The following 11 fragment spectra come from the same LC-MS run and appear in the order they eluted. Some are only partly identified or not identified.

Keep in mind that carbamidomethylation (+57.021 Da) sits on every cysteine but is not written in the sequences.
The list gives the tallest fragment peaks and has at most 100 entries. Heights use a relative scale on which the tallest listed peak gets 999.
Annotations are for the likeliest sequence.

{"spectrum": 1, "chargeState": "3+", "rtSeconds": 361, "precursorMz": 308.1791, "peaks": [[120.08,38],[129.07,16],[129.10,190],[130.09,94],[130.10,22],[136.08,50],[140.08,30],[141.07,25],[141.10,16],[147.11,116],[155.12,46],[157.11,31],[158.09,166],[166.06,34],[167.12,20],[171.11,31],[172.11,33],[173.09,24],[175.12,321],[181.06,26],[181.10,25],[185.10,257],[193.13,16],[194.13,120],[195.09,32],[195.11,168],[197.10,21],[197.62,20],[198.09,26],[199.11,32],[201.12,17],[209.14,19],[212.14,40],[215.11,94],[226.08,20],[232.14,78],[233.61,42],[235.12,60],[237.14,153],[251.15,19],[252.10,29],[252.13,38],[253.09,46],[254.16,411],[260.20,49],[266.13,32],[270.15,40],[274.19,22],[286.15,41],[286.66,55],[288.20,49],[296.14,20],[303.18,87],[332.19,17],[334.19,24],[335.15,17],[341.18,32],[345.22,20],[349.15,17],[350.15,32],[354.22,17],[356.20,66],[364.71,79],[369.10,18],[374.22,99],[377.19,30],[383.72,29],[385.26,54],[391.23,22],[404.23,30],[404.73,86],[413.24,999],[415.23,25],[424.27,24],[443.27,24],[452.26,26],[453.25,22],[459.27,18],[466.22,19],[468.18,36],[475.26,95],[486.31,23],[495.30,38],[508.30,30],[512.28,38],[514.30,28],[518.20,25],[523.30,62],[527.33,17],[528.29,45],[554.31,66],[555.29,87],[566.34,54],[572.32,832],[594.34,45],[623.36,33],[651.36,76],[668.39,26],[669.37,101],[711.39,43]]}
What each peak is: 129.07 -> internal AG, 157.11 -> y1-H2O, 158.09 -> y1-NH3, 167.12 -> a2, 171.11 -> internal PT-CO, 173.09 -> internal TA, 175.12 -> y1, 181.10 -> internal PT-H2O, 195.11 -> b2, 199.11 -> internal PT, 215.11 -> y2-NH3, 232.14 -> y2, 252.13 -> internal PTA-H2O, 254.16 -> internal PR, 270.15 -> internal PTA, 286.15 -> y3-NH3, 286.66 -> y6(2+), 303.18 -> y3, 334.19 -> b3-NH3, 341.18 -> internal PTAA, 356.20 -> y7-NH3(2+), 364.71 -> y7(2+), 374.22 -> y4, 404.23 -> y8-H2O(2+), 404.73 -> y8-NH3(2+), 413.24 -> y8(2+), 452.26 -> internal PRPT, 475.26 -> y5, 523.30 -> internal PRPTA, 554.31 -> y6-H2O, 555.29 -> y6-NH3, 572.32 -> y6, 594.34 -> internal PRPTAA, 711.39 -> y7-NH3
Sequence: PPRPTAAGR [very high, 99%]
Theoretical neutral mass: 921.5144 Da
Precursor mass error: +1.1 ppm
Termini: one end was not made by the enzyme

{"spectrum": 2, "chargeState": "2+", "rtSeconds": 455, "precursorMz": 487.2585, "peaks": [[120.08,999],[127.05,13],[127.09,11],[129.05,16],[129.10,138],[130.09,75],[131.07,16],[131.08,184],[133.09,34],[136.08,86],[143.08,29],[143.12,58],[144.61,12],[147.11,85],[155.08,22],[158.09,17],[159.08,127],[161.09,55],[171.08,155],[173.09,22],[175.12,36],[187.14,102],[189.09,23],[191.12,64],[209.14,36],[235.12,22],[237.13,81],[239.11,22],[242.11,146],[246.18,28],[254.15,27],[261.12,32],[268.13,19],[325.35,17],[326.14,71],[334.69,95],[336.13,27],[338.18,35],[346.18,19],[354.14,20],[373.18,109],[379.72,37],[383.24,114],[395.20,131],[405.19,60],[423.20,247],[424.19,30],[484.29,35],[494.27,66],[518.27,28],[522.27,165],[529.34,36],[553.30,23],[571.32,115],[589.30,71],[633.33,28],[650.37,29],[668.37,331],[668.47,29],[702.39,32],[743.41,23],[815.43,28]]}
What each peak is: 120.08 -> immonium F, 129.10 -> y1-H2O, 130.09 -> y1-NH3, 131.08 -> a2, 147.11 -> y1, 159.08 -> b2, 161.09 -> internal ST-CO, 171.08 -> internal ST-H2O, 189.09 -> internal ST, 209.14 -> internal HV-CO, 237.13 -> internal HV, 239.11 -> internal TH, 246.18 -> y2, 326.14 -> internal STH, 334.69 -> y6(2+), 338.18 -> internal THV, 383.24 -> y3, 423.20 -> internal PSTH, 484.29 -> y4, 522.27 -> internal PSTHV, 553.30 -> y5-H2O, 571.32 -> y5, 650.37 -> y6-H2O, 668.37 -> y6, 815.43 -> y7
Sequence: SAFPSTHVK [very high, 99%]
Theoretical neutral mass: 972.5029 Da
Precursor mass error: -0.4 ppm
Termini: one end was not made by the enzyme

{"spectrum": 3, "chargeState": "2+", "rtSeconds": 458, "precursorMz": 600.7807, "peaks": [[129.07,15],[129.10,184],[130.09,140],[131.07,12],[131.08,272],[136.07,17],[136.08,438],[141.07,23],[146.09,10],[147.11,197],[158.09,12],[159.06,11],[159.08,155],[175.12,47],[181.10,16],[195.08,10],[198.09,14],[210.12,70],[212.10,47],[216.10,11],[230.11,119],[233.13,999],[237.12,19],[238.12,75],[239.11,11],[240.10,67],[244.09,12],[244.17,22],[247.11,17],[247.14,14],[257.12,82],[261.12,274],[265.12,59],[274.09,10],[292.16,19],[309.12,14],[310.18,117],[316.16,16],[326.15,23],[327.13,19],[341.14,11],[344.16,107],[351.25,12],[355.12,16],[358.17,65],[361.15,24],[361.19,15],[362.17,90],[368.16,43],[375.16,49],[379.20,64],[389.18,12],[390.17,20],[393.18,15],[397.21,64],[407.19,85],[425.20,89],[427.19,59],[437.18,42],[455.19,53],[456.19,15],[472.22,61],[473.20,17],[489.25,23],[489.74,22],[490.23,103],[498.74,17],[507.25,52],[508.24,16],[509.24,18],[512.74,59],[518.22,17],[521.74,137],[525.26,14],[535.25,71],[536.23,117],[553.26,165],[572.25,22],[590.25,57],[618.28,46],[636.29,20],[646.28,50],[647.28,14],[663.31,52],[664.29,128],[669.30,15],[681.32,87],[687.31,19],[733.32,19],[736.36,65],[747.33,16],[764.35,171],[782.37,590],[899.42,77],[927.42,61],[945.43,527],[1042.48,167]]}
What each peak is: 129.10 -> y1-H2O, 130.09 -> y1-NH3, 131.08 -> a2, 136.08 -> immonium Y, 141.07 -> b2-H2O, 147.11 -> y1, 159.08 -> b2, 212.10 -> internal TQ-H2O, 216.10 -> internal QS(+27.99)-CO, 230.11 -> internal TQ, 233.13 -> internal PY-CO, 237.12 -> internal YT-CO, 238.12 -> b3-H2O, 244.09 -> internal QS(+27.99), 247.11 -> internal YT-H2O, 257.12 -> internal QQ, 261.12 -> internal PY, 265.12 -> internal YT, 292.16 -> y2-H2O, 310.18 -> y2, 344.16 -> internal TPY-H2O, 358.17 -> internal TQQ, 362.17 -> internal TPY, 375.16 -> internal YTQ-H2O, 393.18 -> internal YTQ, 407.19 -> y3-H2O, 425.20 -> y3, 473.20 -> internal TQQS(+27.99), 490.23 -> internal PYTQ, 512.74 -> y8-H2O(2+), 521.74 -> y8(2+), 535.25 -> y4-H2O, 536.23 -> y4-NH3, 553.26 -> y4, 663.31 -> y5-H2O, 664.29 -> y5-NH3, 681.32 -> y5, 764.35 -> y6-H2O, 782.37 -> y6, 927.42 -> y7-H2O, 945.43 -> y7, 1042.48 -> y8
Sequence: GTPYTQQS(+27.99)YK [high, 85%]; none of these [very low, 15%]
Theoretical neutral mass: 1199.5459 Da
Precursor mass error: +0.8 ppm

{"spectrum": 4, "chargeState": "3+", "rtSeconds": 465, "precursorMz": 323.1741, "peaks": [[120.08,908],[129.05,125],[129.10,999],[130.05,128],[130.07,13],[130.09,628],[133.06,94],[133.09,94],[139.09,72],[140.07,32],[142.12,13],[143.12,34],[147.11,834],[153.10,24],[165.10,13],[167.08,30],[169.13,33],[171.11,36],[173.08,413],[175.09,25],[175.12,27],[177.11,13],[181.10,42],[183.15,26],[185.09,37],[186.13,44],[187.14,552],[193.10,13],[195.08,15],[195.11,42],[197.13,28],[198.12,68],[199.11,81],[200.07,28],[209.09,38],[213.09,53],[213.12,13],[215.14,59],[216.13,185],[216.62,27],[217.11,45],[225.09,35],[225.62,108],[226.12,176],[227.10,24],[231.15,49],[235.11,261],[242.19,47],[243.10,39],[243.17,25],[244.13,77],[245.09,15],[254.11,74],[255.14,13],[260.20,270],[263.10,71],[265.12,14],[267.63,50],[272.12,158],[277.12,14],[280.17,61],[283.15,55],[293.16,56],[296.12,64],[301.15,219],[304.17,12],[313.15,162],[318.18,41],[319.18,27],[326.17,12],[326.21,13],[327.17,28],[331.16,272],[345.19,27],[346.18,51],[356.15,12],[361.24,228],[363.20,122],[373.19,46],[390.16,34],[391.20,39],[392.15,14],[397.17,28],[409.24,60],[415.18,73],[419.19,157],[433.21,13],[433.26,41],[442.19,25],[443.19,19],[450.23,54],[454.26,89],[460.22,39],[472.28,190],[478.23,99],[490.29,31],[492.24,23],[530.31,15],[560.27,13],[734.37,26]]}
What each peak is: 120.08 -> immonium F, 129.10 -> y1-H2O, 130.09 -> y1-NH3, 147.11 -> y1, 187.14 -> internal TL-CO, 197.13 -> internal TL-H2O, 198.12 -> b2-H2O, 199.11 -> b2-NH3, 213.12 -> y5(3+), 215.14 -> internal TL, 216.13 -> b2, 235.11 -> internal DF-CO, 242.19 -> y2-H2O, 243.17 -> y2-NH3, 244.13 -> internal KD, 260.20 -> y2, 263.10 -> internal DF, 277.12 -> internal FE, 313.15 -> b3-H2O, 331.16 -> b3, 361.24 -> y3, 391.20 -> internal KDF, 392.15 -> internal DFE, 450.23 -> a4, 460.22 -> b4-H2O, 472.28 -> y4-H2O, 478.23 -> b4, 490.29 -> y4, 734.37 -> y6-H2O
Sequence: SKDFETLK [very high, 99%]
Theoretical neutral mass: 966.5022 Da
Precursor mass error: -1.8 ppm
Taxon: Schistosoma japonicum
Termini: one end was not made by the enzyme

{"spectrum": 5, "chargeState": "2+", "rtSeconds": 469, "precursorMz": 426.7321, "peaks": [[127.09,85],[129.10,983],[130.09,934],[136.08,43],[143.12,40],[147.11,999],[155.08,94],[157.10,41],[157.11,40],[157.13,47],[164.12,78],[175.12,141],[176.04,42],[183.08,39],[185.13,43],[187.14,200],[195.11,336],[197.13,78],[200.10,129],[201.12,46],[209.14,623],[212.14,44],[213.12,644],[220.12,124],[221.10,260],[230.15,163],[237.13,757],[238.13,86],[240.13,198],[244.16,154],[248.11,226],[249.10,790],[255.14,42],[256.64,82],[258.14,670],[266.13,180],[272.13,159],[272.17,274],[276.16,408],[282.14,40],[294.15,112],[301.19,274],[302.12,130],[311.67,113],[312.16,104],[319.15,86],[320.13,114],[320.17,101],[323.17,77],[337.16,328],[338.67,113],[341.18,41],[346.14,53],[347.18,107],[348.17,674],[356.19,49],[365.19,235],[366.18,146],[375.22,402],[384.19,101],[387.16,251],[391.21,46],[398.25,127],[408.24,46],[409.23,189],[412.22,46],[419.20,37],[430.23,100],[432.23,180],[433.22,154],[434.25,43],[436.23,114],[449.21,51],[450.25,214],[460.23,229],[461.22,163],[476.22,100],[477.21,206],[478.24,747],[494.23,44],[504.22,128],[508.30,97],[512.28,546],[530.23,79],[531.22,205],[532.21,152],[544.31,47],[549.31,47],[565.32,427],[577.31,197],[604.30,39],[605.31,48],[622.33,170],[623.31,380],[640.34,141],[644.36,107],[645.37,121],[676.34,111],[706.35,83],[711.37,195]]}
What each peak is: 129.10 -> y1-H2O, 130.09 -> y1-NH3, 147.11 -> y1, 185.13 -> a2, 195.11 -> b2-H2O, 213.12 -> b2, 256.64 -> y4(2+), 258.14 -> y2-H2O, 276.16 -> y2, 311.67 -> y5-H2O(2+), 312.16 -> y5-NH3(2+), 323.17 -> b3-H2O, 337.16 -> internal AQH, 341.18 -> b3, 348.17 -> internal HVE-H2O, 356.19 -> y6(2+), 365.19 -> internal QHV, 366.18 -> internal HVE, 375.22 -> y3, 436.23 -> internal AQHV, 450.25 -> a4, 460.23 -> b4-H2O, 461.22 -> b4-NH3, 478.24 -> b4, 494.23 -> internal QHVE, 512.28 -> y4, 577.31 -> b5, 622.33 -> y5-H2O, 623.31 -> y5-NH3, 640.34 -> y5, 706.35 -> b6, 711.37 -> y6
Sequence: (+27.99)-LAQHVEK [high, 85%]; none of these [very low, 15%]
Theoretical neutral mass: 851.4501 Da
Precursor mass error: -0.6 ppm

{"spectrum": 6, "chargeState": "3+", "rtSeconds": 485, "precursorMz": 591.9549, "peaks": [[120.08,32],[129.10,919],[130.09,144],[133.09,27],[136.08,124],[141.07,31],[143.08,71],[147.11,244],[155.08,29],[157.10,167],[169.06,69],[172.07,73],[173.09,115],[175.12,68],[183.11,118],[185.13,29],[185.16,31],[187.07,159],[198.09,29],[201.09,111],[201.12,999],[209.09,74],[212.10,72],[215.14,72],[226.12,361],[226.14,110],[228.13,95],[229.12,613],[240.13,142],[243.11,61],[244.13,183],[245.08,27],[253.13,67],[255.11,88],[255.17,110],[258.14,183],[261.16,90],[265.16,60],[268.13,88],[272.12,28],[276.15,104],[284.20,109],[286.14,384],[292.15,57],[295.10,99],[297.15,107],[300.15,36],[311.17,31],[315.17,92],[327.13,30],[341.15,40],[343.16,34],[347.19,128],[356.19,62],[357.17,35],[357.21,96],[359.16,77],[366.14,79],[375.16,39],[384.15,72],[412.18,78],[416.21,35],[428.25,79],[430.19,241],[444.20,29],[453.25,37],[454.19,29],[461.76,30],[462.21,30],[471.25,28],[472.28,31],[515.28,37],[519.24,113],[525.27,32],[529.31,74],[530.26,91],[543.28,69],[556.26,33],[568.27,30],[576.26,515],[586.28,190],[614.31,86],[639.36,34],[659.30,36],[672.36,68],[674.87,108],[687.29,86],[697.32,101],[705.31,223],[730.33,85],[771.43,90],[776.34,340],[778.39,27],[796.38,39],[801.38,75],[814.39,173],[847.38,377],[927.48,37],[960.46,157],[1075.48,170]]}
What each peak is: 129.10 -> y1-H2O, 130.09 -> y1-NH3, 143.08 -> internal AA, 147.11 -> y1, 157.10 -> internal GV, 169.06 -> internal EG-H2O, 173.09 -> internal AE-CO, 185.13 -> internal IA, 187.07 -> internal EG, 201.09 -> internal AE, 201.12 -> a2, 228.13 -> internal GVA, 229.12 -> b2, 244.13 -> internal DK, 258.14 -> a3, 268.13 -> b3-H2O, 272.12 -> internal AAE, 276.15 -> y2, 286.14 -> b3, 300.15 -> internal DIA, 315.17 -> internal ADK, 343.16 -> internal GVAD, 347.19 -> y3, 357.17 -> internal EGVA, 357.21 -> internal KDI, 359.16 -> internal DKD, 428.25 -> internal KDIA, 430.19 -> internal ADKD, 519.24 -> y5, 576.26 -> y6, 586.28 -> parent-NH3(3+), 687.29 -> y7-H2O, 705.31 -> y7, 776.34 -> y8, 796.38 -> b8-H2O, 814.39 -> b8, 847.38 -> y9, 927.48 -> b9, 960.46 -> y10, 1075.48 -> y11
Sequence: VEGVADKDIAAEGGS(+27.99)AEK [high, 90%]
Theoretical neutral mass: 1772.8428 Da
Precursor mass error: +0.0 ppm

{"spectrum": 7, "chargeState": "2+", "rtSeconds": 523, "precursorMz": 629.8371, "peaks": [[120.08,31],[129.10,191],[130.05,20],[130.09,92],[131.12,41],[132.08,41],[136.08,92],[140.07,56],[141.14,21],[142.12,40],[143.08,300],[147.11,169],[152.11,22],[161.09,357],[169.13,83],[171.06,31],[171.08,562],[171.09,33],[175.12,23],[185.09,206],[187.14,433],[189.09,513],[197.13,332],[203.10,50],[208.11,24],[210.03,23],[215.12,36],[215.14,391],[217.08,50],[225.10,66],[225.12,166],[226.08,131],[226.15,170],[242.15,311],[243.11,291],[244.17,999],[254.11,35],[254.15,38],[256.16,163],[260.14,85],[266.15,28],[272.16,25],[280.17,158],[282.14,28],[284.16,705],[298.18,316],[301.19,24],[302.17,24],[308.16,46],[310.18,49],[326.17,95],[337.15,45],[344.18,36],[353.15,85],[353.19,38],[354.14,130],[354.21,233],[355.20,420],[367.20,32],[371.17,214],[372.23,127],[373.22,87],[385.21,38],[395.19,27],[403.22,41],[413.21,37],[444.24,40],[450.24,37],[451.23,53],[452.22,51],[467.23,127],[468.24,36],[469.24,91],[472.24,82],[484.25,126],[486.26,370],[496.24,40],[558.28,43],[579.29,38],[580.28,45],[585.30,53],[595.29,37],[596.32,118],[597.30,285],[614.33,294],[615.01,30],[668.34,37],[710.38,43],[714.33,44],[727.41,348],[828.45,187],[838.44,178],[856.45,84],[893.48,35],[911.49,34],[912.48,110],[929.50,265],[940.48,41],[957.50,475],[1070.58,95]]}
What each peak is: 129.10 -> y1-H2O, 130.09 -> y1-NH3, 147.11 -> y1, 161.09 -> a2, 171.08 -> b2-H2O, 187.14 -> internal TI-CO, 189.09 -> b2, 197.13 -> internal TI-H2O, 215.14 -> internal TI, 226.15 -> y2-H2O, 242.15 -> internal LQ, 243.11 -> internal QN, 244.17 -> y2, 284.16 -> b3-H2O, 302.17 -> b3, 326.17 -> internal ITT(+27.99)-H2O, 344.18 -> internal ITT(+27.99), 354.21 -> y3-H2O, 355.20 -> y3-NH3, 371.17 -> internal QNQ, 372.23 -> y3, 385.21 -> b4-H2O, 403.22 -> b4, 469.24 -> y4-NH3, 472.24 -> internal TT(+27.99)LQ, 484.25 -> internal LQNQ, 486.26 -> y4, 597.30 -> y5-NH3, 614.33 -> y5, 710.38 -> y6-NH3, 727.41 -> y6, 838.44 -> y7-H2O, 856.45 -> y7, 940.48 -> y8-NH3, 957.50 -> y8, 1070.58 -> y9
Sequence: STITT(+27.99)LQNQPK [high, 85%]; none of these [very low, 15%]
Theoretical neutral mass: 1257.6565 Da
Precursor mass error: +2.5 ppm

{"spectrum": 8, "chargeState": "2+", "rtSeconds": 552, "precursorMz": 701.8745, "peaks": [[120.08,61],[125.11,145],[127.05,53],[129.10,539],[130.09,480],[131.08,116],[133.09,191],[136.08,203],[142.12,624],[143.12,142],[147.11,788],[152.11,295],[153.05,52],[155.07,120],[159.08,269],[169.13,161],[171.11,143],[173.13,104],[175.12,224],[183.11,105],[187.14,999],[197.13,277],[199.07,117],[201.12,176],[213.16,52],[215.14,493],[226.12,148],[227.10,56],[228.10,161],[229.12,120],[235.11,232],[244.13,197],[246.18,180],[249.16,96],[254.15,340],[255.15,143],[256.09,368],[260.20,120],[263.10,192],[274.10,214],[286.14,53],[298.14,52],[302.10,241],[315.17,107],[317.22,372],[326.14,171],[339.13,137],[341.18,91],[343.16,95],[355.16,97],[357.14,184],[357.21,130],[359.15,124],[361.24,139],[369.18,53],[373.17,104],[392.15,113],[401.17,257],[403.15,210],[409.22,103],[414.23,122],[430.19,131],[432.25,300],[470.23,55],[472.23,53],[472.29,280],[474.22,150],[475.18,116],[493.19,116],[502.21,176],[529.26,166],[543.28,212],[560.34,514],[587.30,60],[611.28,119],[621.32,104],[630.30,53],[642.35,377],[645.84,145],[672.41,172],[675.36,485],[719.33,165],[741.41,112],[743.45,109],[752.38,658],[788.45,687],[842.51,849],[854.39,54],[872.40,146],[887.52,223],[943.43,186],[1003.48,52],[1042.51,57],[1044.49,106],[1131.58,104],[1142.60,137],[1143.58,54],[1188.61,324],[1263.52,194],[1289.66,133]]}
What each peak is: 129.10 -> y1-H2O, 130.09 -> y1-NH3, 147.11 -> y1, 187.14 -> a2, 197.13 -> b2-H2O, 215.14 -> b2, 246.18 -> y2, 254.15 -> b3-H2O, 256.09 -> internal TGS(+27.99)-H2O, 274.10 -> internal TGS(+27.99), 286.14 -> internal DAV, 302.10 -> internal GS(+27.99)E, 315.17 -> internal KDA, 317.22 -> y3, 357.21 -> internal LDK, 359.15 -> internal DKD, 369.18 -> b4-H2O, 401.17 -> internal GS(+27.99)EV, 403.15 -> internal TGS(+27.99)E, 414.23 -> y4-H2O, 430.19 -> internal DKDA, 432.25 -> y4, 560.34 -> y5, 675.36 -> y6, 788.45 -> y7, 887.52 -> y8, 1131.58 -> y10, 1188.61 -> y11, 1289.66 -> y12
Sequence: LTGS(+27.99)EVLDKDAVK [high, 85%]; none of these [very low, 15%]
Theoretical neutral mass: 1401.7351 Da
Precursor mass error: -0.5 ppm

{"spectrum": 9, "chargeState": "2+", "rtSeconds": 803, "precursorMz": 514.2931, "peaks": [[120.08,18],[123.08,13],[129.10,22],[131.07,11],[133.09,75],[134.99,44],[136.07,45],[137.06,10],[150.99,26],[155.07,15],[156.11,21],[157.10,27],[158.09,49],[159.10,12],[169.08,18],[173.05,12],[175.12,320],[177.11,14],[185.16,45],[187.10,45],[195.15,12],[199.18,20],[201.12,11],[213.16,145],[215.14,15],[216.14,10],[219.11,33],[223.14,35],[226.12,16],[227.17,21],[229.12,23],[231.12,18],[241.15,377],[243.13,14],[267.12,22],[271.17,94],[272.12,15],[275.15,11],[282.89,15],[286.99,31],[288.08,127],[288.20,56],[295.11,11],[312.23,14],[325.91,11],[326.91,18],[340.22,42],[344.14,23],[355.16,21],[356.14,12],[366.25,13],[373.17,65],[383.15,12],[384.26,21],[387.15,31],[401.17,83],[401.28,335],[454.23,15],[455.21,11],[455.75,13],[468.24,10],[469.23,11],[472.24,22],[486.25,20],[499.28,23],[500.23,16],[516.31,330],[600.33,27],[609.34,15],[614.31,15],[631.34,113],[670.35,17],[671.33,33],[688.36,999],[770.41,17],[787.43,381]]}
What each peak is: 129.10 -> internal VG-CO, 157.10 -> internal VG, 158.09 -> y1-NH3, 173.05 -> internal GD, 175.12 -> y1, 199.18 -> internal LL-CO, 201.12 -> internal DL-CO, 213.16 -> a2, 223.14 -> b2-H2O, 227.17 -> internal LL, 229.12 -> internal DL, 241.15 -> b2, 271.17 -> y2-NH3, 272.12 -> internal VGD, 288.08 -> internal GDD, 288.20 -> y2, 312.23 -> a3, 340.22 -> b3, 344.14 -> internal DDL, 384.26 -> y3-NH3, 387.15 -> internal VGDD, 401.17 -> internal GDDL, 401.28 -> y3, 499.28 -> y4-NH3, 516.31 -> y4, 614.31 -> y5-NH3, 631.34 -> y5, 670.35 -> y6-H2O, 671.33 -> y6-NH3, 688.36 -> y6, 787.43 -> y7
Sequence: (+27.99)-VIVGDDLLR [high, 85%]; none of these [very low, 15%]
Theoretical neutral mass: 1026.5710 Da
Precursor mass error: +0.7 ppm

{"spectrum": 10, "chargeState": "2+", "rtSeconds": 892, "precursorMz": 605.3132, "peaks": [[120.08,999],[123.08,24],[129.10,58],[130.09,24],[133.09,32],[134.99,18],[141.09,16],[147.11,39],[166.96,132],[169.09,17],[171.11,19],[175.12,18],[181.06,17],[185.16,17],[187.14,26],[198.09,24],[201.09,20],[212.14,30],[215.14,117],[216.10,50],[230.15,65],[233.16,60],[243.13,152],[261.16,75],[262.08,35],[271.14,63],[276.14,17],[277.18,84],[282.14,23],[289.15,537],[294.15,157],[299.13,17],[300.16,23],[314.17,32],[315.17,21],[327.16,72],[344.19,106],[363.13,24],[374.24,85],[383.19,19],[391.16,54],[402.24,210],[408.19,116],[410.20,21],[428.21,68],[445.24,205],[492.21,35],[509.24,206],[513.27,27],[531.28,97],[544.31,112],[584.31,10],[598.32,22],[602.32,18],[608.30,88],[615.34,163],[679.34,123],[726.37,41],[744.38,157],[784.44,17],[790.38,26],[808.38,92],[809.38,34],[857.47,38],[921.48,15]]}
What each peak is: 120.08 -> immonium F, 129.10 -> y1-H2O, 130.09 -> y1-NH3, 147.11 -> y1, 171.11 -> internal AV, 198.09 -> internal TN-H2O, 201.09 -> internal EA, 215.14 -> internal LE-CO, 216.10 -> internal TN, 230.15 -> y2-CH4SO, 243.13 -> internal LE, 261.16 -> a2, 262.08 -> internal NM(+15.99), 271.14 -> b2-H2O, 276.14 -> y2-H2O, 282.14 -> internal EAV-H2O, 289.15 -> b2, 294.15 -> y2, 300.16 -> internal EAV, 314.17 -> internal LEA, 315.17 -> internal VTN, 344.19 -> y3-CH4SO, 363.13 -> internal TNM(+15.99), 374.24 -> a3, 391.16 -> y3-NH3, 402.24 -> b3, 408.19 -> y3, 445.24 -> y4-CH4SO, 492.21 -> y4-NH3, 509.24 -> y4, 513.27 -> b4-H2O, 531.28 -> b4, 544.31 -> y5-CH4SO, 584.31 -> b5-H2O, 602.32 -> b5, 608.30 -> y5, 615.34 -> y6-CH4SO, 679.34 -> y6, 744.38 -> y7-CH4SO, 790.38 -> y7-H2O, 808.38 -> y7, 857.47 -> y8-CH4SO
Sequence: (+27.99)-LFLEAVTNM(+15.99)K [high, 85%]; none of these [very low, 15%]
Theoretical neutral mass: 1208.6111 Da
Precursor mass error: +0.6 ppm

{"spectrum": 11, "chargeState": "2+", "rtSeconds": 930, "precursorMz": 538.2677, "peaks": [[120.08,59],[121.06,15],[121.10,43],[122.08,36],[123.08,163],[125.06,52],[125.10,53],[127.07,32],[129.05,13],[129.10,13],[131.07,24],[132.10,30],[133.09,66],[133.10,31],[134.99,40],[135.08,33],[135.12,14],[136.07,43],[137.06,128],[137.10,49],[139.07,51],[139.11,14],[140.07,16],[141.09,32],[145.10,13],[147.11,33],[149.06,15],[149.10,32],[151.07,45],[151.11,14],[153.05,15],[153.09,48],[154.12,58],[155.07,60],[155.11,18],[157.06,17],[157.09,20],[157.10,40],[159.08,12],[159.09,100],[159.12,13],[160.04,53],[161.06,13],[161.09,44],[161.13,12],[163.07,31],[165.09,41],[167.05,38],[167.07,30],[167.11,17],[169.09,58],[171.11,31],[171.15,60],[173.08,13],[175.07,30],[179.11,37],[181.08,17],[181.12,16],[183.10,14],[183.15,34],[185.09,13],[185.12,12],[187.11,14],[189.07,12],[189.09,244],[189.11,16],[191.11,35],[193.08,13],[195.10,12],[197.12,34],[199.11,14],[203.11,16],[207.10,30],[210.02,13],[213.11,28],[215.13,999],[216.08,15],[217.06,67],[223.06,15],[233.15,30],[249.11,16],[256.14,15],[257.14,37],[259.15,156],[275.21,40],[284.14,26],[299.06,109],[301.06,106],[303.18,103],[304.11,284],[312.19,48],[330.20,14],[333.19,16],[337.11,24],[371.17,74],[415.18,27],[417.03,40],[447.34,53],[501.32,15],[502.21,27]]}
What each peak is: 120.08 -> immonium F, 132.10 -> y1, 157.10 -> a2, 159.09 -> immonium W, 185.09 -> b2, 233.15 -> y2, 312.19 -> y3-H2O, 330.20 -> y3, 371.17 -> b3, 502.21 -> b4
Sequence: SPWMPFPTL [low, 60%]; none of these [low, 40%]

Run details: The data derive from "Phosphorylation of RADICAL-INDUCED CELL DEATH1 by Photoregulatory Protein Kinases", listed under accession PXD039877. Sample organism: Arabidopsis thaliana. The study asks which kinases phosphorylate the plant transcriptional co-regulator RCD1 and where. Recombinant GST-RCD1 was phosphorylated in vitro by each of four photoregulatory protein kinases (PPK1-4) or left without kinase, and phosphopeptides were mapped by LC-MS/MS; an in vivo immunoprecipitate of RCD1 from Arabidopsis was also analysed. Experimental condition: material: recombinant GST-RCD1 protein; treatment: in vitro kinase assay with GST-PPK3; extract: TiO2 phosphopeptide enrichment. The digestion used trypsin. Spectra from Q Exactive HF, fragmentation method HCD.